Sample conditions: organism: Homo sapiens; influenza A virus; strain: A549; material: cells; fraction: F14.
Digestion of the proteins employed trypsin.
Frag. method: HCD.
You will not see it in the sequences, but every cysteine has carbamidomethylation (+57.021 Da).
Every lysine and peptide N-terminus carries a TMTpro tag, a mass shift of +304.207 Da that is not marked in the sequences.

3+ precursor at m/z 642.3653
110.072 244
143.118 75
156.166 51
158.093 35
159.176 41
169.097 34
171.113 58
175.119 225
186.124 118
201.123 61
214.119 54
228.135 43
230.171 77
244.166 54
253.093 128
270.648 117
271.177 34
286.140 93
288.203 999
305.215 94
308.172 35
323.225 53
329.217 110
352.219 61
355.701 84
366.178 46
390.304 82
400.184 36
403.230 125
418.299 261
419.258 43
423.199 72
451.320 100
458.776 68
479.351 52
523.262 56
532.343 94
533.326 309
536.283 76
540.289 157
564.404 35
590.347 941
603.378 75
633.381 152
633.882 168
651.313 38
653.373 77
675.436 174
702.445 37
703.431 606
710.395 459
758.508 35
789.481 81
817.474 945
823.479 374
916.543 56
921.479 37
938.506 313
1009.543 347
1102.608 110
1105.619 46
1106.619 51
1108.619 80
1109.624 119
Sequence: IDGLNVADIGLHDLR
Confidence: secure
Modifications: only the fixed ones
Monoisotopic mass: 1924.0703 Da
Matched intensity: 83%
Bonds covered: 14 of 14
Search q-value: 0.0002
Species: Homo sapiens
Observed mass: 1924.074 Da
Annotated peaks:
* 288.203 = y2
* 817.474 = b5
* 590.347 = b3
* 703.431 = b4
* 710.395 = y6
* 823.479 = y7
* 1009.543 = y9
* 938.506 = y8
* 533.326 = b2
* 418.299 = b1
* 110.072 = imm H
* 175.119 = y1
* 675.436 = a4
* 540.289 = y4
* 253.093 = int HD
* 403.230 = y3
* 186.124 = int NV-CO
* 270.648 = y4++
* 1102.608 = b8
* 305.215 = tag ion
* 286.140 = int DGL
* 355.701 = y6++
* 390.304 = a1
* 789.481 = a5
* 1108.619 = y10
* 653.373 = y5
* 143.118 = int GL-CO
* 423.199 = int GLHD
* 171.113 = int GL
* 916.543 = b6
* 523.262 = y4-NH3
* 214.119 = int NV
* 366.178 = int LHD
* 228.135 = int LN
* 921.479 = y8-NH3
* 400.184 = int DGLN
* 308.172 = int GLH
* 158.093 = y1-NH3
* 271.177 = y2-NH3